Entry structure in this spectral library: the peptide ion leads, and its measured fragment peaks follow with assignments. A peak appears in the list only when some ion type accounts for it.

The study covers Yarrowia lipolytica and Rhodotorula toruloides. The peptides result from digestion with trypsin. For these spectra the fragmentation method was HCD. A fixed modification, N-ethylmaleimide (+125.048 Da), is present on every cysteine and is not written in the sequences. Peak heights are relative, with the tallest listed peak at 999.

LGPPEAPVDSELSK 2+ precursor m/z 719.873
147.111 20 y1
234.143 24 y2
395.194 26 PPEA internal
563.303 20 y5
565.296 31 b6
586.296 71 y11^2
634.821 999 y12^2
663.331 59 y13^2
874.449 143 y8
945.485 73 y9
1074.516 31 y10
1171.582 270 y11
Probability correct: 99%